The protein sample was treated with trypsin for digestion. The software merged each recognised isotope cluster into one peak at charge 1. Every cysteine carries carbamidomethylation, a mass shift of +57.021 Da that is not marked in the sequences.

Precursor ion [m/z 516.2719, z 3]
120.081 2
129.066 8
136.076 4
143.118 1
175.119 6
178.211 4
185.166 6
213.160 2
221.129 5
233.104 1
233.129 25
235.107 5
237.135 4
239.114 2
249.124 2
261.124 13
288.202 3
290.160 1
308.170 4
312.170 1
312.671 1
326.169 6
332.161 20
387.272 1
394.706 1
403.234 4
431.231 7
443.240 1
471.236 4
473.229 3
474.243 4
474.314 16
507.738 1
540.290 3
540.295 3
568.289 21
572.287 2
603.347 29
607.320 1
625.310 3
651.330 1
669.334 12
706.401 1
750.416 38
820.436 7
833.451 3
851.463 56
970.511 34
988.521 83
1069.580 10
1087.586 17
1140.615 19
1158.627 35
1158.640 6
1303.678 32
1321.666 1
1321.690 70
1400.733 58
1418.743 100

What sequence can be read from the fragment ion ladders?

For precursor m/z 516.2719 and charge 3+: neutral mass 1545.794 Da.

y ladder (C-terminus first), start = water + proton (19.018):
y1 175.119: +156.101 = R
y2 288.202: +113.083 = L/I
y3 387.272: +99.070 = V
y5 603.347: +216.075 = a gap consistent with D + T, or E + S
y6 750.416: +147.069 = F
y7 851.463: +101.047 = T
y8 988.521: +137.058 = H
y9 1087.586: +99.065 = V
y10 1158.627: +71.041 = A
y11 1321.690: +163.063 = Y
y12 1418.743: +97.053 = P
Delta mass, final y ion to intact peptide (MH+): 128.06 = a gap consistent with Q, or A + G

The steps fix (128.06 Da)PYAVHTF(216.075 Da)VLR, where a mass stands for residues that they leave open. Read L as L or I.

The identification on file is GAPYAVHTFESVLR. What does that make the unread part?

128.06 = GA (calculated 128.059)
216.075 = ES (calculated 216.075)
Its calculated mass is 1545.794 Da, and the precursor gives 1545.794.

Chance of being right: 99%
Assignments: {"y12": 1418.743, "y8": 988.521, "y11": 1321.690, "y12-H2O": 1400.733, "y7": 851.463, "y6": 750.416, "y10": 1158.627, "y8-H2O": 970.511, "y11-H2O": 1303.678, "y5": 603.347, "int PY-CO": 233.129, "int PYAVH": 568.289, "int APY": 332.161, "y10-H2O": 1140.615, "y9": 1087.586, "int PY": 261.124, "int PYAVHT": 669.334, "y9-H2O": 1069.580, "b2": 129.066, "int PYAV": 431.231, "y1": 175.119, "int VL-CO": 185.166, "int YA": 235.107, "int TF-CO": 221.129, "int VH": 237.135, "int AVH": 308.170, "int YAVH": 471.236, "immonium Y": 136.076, "y2": 288.202, "y7-H2O": 833.451, "immonium F": 120.081, "int VL": 213.160, "int TF": 249.124, "int HT": 239.114, "y3": 387.272}